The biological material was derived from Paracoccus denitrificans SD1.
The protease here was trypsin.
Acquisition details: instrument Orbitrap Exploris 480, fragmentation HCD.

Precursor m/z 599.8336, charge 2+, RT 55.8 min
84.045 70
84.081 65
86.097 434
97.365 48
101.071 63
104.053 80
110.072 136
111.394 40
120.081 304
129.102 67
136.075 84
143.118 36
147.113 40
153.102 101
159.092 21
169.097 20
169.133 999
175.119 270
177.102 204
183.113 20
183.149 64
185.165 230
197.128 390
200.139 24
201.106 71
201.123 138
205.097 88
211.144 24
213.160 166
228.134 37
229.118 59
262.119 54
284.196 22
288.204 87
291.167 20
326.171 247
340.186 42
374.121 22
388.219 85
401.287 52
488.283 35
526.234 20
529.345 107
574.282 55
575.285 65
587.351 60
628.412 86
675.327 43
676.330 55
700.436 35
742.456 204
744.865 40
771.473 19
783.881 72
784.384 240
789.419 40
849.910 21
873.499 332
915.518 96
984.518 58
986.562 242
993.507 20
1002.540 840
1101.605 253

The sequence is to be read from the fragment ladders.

With m/z 599.8336 and charge 2+, the precursor has a neutral mass of 1197.653 Da.

y ions in order from the C-terminus, measured from water plus a proton (19.018):
y1 175.119: +156.101 = R
y2 288.204: +113.085 = L/I
y3 401.287: +113.083 = L/I
y4 529.345: +128.058 = Q
y5 628.412: +99.067 = V
y6 742.456: +114.044 = N
y7 873.499: +131.043 = M
y8 1002.540: +129.041 = E
y9 1101.605: +99.065 = V
Between the last y ion and the whole peptide (MH+): 97.05 = P

b series, reading in from the N-terminus, initial value a proton (1.007):
b2 197.128: +196.121 = a gap, perhaps P + V
b3 326.171: +129.043 = E

The peptide assignment is PVEMNVQIIR, for which the calculated mass is 1197.654 Da. These steps cannot tell L from I.

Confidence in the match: very high, 99%
Annotated peaks: 84.045 = imm. E-18, 86.097 = imm. L/I, 101.071 = imm. Q, 104.053 = imm. M, 169.133 = a2, 175.119 = y1, 197.128 = b2, 200.139 = VQ-28 internal, 201.123 = VE-28 internal, 228.134 = VQ internal, 229.118 = VE internal, 288.204 = y2, 326.171 = b3, 401.287 = y3, 529.345 = y4, 628.412 = y5, 742.456 = y6, 873.499 = y7, 1002.540 = y8, 1101.605 = y9